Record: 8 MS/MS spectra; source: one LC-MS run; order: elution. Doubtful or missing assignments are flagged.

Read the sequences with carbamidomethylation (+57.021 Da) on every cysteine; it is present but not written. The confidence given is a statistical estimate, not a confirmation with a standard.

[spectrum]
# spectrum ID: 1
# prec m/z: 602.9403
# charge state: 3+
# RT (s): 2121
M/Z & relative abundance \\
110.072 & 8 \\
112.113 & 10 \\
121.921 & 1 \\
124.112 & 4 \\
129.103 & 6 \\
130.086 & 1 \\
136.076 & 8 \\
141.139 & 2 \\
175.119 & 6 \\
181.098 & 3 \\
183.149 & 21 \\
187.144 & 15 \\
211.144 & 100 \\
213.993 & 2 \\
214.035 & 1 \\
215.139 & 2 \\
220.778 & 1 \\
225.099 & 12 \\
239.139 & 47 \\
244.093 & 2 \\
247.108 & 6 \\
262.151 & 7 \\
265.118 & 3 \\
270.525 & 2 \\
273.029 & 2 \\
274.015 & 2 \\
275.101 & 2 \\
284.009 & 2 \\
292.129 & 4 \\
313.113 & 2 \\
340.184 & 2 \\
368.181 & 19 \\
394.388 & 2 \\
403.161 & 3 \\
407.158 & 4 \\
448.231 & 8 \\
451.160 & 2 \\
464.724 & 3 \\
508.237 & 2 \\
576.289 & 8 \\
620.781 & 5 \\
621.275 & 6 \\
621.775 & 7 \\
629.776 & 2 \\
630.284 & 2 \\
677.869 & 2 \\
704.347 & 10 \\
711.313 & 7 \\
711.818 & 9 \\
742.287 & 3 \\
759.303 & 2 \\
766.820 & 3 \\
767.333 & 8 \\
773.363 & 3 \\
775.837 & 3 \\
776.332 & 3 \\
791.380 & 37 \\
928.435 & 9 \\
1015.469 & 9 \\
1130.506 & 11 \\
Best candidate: [+42.0106]-TLEYQDSHSQQWSR - 0.99
Residues whose order the peaks leave open: T1-L2
Annotation: 175.119: y1 | 262.151: y2 | 448.231: y3 | 576.289: y4 | 704.347: y5 | 791.380: y6 | 928.435: y7 | 464.724: y7²⁺ | 1015.469: y8 | 508.237: y8²⁺ | 1130.506: y9 | 629.776: y10²⁺ | 711.313: y11²⁺ | 775.837: y12²⁺ | 773.363: y6-H2O | 620.781: y10-H2O²⁺ | 621.275: y10-NH3²⁺ | 239.139: b2-H2O | 368.181: b3-H2O | 225.099: internal SH | 244.093: internal QD | 292.129: internal YQ | 407.158: internal YQD | 110.072: imm H | 136.076: imm Y | 621.775: y10-NH3²⁺ M+1 | 711.818: y11²⁺ M+1 | 776.332: y12²⁺ M+1

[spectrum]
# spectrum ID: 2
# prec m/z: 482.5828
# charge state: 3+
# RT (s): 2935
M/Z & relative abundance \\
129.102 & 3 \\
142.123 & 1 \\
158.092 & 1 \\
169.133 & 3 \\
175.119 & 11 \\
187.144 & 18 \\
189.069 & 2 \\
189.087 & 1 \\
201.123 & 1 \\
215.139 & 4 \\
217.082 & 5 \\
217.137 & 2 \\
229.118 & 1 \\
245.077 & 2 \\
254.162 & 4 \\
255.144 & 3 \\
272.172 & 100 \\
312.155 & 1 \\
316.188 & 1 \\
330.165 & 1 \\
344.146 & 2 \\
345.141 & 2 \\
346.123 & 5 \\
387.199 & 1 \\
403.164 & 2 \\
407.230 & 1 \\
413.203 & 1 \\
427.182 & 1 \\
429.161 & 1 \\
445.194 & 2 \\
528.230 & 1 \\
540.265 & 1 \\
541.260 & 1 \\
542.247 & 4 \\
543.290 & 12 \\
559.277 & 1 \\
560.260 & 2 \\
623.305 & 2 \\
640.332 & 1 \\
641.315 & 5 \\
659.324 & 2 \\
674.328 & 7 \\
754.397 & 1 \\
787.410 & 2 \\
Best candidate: TITDQ[+0.9840]VLMGVDPR - 0.99
Residues whose order the peaks leave open: T1-I2, D4-Q5, G9-V10
Annotation: 175.119: y1 | 272.172: y2 | 387.199: y3 | 543.290: y5 | 674.328: y6 | 787.410: y7 | 215.139: b2 | 316.188: b3 | 560.260: b5 | 659.324: b6 | 158.092: y1-NH3 | 254.162: y2-H2O | 255.144: y2-NH3 | 413.203: b4-H2O | 542.247: b5-H2O | 641.315: b6-H2O | 754.397: b7-H2O | 187.144: a2 | 189.069: internal MG | 189.087: internal TD-CO | 201.123: internal Q[+0.9840]V-CO | 217.082: internal TD | 229.118: internal Q[+0.9840]V | 245.077: internal DQ[+0.9840] | 312.155: internal VDP | 330.165: internal ITD | 344.146: internal DQ[+0.9840]V | 346.123: internal TDQ[+0.9840] | 403.164: internal MGVD | 445.194: internal TDQ[+0.9840]V

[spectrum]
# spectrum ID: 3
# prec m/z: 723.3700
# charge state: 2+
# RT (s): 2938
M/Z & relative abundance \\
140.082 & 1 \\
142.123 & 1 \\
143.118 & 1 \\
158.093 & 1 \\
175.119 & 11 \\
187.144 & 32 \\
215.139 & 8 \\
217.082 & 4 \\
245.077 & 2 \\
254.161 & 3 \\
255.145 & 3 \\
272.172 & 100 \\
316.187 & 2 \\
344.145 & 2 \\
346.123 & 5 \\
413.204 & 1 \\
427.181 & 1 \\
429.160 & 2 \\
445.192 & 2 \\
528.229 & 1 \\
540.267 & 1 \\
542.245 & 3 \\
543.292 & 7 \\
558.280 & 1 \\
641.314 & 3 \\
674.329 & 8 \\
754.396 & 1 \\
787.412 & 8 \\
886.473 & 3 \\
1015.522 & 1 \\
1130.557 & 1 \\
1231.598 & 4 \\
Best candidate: TITDQ[+0.9840]VLMGVDPR - 0.99
Residues whose order the peaks leave open: T1-I2, G9-D11
Annotation: 175.119: y1 | 272.172: y2 | 543.292: y5 | 674.329: y6 | 787.412: y7 | 886.473: y8 | 1015.522: y9 | 1130.557: y10 | 1231.598: y11 | 215.139: b2 | 316.187: b3 | 158.093: y1-NH3 | 254.161: y2-H2O | 255.145: y2-NH3 | 413.204: b4-H2O | 542.245: b5-H2O | 641.314: b6-H2O | 754.396: b7-H2O | 187.144: a2 | 217.082: internal TD | 245.077: internal DQ[+0.9840] | 344.145: internal DQ[+0.9840]V | 346.123: internal TDQ[+0.9840] | 445.192: internal TDQ[+0.9840]V

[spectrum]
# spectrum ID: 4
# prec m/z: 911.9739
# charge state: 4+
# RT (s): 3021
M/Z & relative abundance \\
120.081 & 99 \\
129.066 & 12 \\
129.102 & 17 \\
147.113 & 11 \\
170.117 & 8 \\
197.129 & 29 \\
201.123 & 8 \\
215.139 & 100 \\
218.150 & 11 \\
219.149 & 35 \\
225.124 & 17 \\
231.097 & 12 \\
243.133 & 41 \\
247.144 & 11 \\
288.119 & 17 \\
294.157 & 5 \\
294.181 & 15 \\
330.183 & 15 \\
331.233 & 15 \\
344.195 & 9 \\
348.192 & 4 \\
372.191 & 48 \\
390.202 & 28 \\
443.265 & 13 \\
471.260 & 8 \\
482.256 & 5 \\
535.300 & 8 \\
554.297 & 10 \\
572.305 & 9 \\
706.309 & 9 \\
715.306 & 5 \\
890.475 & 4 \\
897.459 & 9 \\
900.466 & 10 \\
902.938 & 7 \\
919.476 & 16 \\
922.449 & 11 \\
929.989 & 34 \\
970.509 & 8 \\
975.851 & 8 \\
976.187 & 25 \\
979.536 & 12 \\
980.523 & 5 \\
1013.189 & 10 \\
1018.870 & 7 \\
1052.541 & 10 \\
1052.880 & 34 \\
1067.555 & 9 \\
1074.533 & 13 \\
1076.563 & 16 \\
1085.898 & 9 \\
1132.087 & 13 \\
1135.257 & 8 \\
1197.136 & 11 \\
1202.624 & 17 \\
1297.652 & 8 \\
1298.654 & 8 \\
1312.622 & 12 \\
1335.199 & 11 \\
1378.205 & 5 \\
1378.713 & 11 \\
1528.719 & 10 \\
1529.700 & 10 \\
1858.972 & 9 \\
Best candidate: EIFVTEGLSFQ[+0.9840]LQGHVPVASSSKKDEEEQILAK - 0.80; or EIFVTEGLSFQLQ[+0.9840]GHVPVASSSKKDEEEQILAK - 0.05
Annotation, assuming the first: 147.113: y1 | 218.150: y2 | 331.233: y3 | 1074.533: y9 | 1202.624: y10 | 1858.972: y17 | 929.989: y17²⁺ | 979.536: y18²⁺ | 1076.563: y20²⁺ | 1197.136: y22²⁺ | 1335.199: y24²⁺ | 890.475: y24³⁺ | 1378.713: y25²⁺ | 919.476: y25³⁺ | 976.187: y27³⁺ | 1052.880: y29³⁺ | 1085.898: y30³⁺ | 243.133: b2 | 390.202: b3 | 129.102: y1-H2O | 201.123: y2-NH3 | 970.509: y18-H2O²⁺ | 1067.555: y20-H2O²⁺ | 1132.087: y21-NH3²⁺ | 225.124: b2-H2O | 372.191: b3-H2O | 471.260: b4-H2O | 572.305: b5-H2O | 1528.719: b28-NH3²⁺ | 215.139: a2 | 197.129: internal VP | 219.149: internal FV-CO | 231.097: internal TE | 247.144: internal FV | 288.119: internal TEG | 294.157: internal GHV | 330.183: internal FVT-H2O | 348.192: internal FVT | 120.081: imm F

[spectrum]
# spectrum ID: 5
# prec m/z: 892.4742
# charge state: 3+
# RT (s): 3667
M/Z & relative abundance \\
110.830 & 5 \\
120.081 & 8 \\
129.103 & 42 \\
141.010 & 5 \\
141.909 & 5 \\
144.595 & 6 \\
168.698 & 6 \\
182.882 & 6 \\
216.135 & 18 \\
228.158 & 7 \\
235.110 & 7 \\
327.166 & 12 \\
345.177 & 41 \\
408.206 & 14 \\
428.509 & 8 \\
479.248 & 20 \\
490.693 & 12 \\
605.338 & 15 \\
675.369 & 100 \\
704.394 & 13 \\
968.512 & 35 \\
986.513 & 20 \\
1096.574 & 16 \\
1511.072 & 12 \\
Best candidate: SKEIFVTEGLSFQLQGHVPVASSSK - 0.90
Residues whose order the peaks leave open: S1-K2, I4-F5, T7-L14, G16-V18, P19-V20, S22-K25
Annotation: 408.206: y4 | 479.248: y5 | 675.369: y7 | 968.512: y10 | 1096.574: y11 | 986.513: y19²⁺ | 216.135: b2 | 345.177: b3 | 605.338: b5 | 704.394: b6 | 129.103: y1-H2O | 327.166: b3-H2O | 235.110: internal SF | 120.081: imm F

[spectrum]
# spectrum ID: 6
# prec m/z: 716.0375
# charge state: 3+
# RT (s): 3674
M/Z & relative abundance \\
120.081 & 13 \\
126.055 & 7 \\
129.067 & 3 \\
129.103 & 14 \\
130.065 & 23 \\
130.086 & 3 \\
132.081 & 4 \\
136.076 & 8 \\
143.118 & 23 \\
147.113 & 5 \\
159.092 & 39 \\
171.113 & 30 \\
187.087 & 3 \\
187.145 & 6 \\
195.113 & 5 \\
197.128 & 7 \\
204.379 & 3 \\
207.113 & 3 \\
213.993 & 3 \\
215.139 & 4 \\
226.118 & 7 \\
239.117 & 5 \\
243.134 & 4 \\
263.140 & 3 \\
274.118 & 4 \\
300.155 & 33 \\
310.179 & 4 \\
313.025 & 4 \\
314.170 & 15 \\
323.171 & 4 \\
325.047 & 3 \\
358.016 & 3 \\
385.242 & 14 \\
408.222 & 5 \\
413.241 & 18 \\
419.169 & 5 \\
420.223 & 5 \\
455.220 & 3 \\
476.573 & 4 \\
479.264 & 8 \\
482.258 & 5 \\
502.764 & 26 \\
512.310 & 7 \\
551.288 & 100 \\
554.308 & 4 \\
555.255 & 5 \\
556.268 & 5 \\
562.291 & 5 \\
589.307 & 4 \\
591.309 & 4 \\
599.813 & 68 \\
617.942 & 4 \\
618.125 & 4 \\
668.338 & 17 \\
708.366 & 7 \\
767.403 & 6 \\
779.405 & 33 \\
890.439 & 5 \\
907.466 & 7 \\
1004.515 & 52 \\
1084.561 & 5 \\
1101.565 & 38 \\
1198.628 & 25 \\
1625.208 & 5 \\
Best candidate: VAEIVYSWPPPQATQAGGFK - 0.99
Residues whose order the peaks leave open: V1-A2, Y6-W8, T14-Q15, G17-F19
Annotation: 147.113: y1 | 408.222: y4 | 479.264: y5 | 708.366: y7 | 779.405: y8 | 907.466: y9 | 1004.515: y10 | 502.764: y10²⁺ | 1101.565: y11 | 551.288: y11²⁺ | 1198.628: y12 | 599.813: y12²⁺ | 171.113: b2 | 300.155: b3 | 413.241: b4 | 512.310: b5 | 129.103: y1-H2O | 130.086: y1-NH3 | 890.439: y9-NH3 | 1084.561: y11-NH3 | 591.309: y12-NH3²⁺ | 143.118: a2 | 385.242: a4 | 129.067: internal AG | 195.113: internal PP | 215.139: internal EI-CO | 226.118: internal PQ | 243.134: internal EI | 263.140: internal VY | 274.118: internal SW | 314.170: internal AEI | 323.171: internal PPQ | 420.223: internal PPPQ | 120.081: imm F | 136.076: imm Y | 159.092: imm W

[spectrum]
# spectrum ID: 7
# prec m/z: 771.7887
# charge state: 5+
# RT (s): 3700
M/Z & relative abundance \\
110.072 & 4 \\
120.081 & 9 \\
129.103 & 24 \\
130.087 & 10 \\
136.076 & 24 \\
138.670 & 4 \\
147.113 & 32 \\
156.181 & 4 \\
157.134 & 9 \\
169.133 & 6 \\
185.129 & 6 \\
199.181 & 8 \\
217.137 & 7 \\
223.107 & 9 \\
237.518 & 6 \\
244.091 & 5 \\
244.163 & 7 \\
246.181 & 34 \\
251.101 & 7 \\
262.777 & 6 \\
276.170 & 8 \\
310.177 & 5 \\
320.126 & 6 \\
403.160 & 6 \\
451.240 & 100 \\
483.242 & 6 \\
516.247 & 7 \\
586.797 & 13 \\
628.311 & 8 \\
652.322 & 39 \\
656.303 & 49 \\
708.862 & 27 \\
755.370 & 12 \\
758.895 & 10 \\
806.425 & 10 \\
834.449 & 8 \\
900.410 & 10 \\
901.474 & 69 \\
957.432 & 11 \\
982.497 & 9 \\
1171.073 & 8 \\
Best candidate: ALMGHFQDGLSYSVFKTITDQVLMGVDPRGESEVK - 0.90
Residues whose order the peaks leave open: A1-L2, M3-D8, L10-T17, I18-V22, G25-D27, P28-E33
Annotation: 147.113: y1 | 246.181: y2 | 901.474: y8 | 451.240: y8²⁺ | 586.797: y11²⁺ | 652.322: y12²⁺ | 708.862: y13²⁺ | 185.129: b2 | 900.410: b8 | 957.432: b9 | 628.311: b17³⁺ | 129.103: y1-H2O | 130.087: y1-NH3 | 157.134: a2 | 223.107: internal SY-CO | 244.091: internal QD | 251.101: internal SY | 276.170: internal FK | 656.303: internal PRGESE | 110.072: imm H | 120.081: imm F | 136.076: imm Y

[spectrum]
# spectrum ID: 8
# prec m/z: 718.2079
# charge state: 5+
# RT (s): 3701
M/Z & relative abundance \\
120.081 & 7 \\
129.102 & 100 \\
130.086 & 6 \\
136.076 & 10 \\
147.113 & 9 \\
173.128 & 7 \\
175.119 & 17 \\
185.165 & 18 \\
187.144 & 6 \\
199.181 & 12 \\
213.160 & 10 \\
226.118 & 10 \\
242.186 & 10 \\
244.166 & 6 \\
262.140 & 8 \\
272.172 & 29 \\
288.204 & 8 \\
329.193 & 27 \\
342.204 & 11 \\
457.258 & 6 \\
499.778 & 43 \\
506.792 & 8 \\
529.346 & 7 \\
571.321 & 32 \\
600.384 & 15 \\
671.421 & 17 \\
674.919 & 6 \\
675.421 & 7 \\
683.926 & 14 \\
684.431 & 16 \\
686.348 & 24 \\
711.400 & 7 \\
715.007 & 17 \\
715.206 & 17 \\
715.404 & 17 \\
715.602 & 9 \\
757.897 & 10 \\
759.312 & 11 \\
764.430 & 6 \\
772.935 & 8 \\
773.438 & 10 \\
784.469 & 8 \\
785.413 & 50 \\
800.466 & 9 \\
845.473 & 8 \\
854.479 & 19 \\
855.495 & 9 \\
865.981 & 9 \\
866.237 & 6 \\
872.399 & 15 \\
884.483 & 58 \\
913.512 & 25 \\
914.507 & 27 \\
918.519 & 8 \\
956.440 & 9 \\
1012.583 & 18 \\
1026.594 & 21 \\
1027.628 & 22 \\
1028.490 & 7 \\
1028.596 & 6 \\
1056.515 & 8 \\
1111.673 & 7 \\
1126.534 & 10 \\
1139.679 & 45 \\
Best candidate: KDEEEQILAKIVELLKYSGDQLERKLKKDK - 0.90
Residues whose order the peaks leave open: K1-Q6, L8-A9, K10-L15, S18-K28
Annotation: 147.113: y1 | 262.140: y2 | 772.935: y13²⁺ | 854.479: y14²⁺ | 918.519: y15²⁺ | 759.312: b6 | 872.399: b7 | 1056.515: b9 | 129.102: y1-H2O | 130.086: y1-NH3 | 1027.628: y8-NH3 | 764.430: y13-NH3²⁺ | 845.473: y14-H2O²⁺ | 226.118: b2-H2O | 136.076: imm Y | 773.438: y13²⁺ M+1

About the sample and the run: Species sampled: Homo sapiens. The proteins were cleaved with trypsin. MS/MS fragmentation: HCD.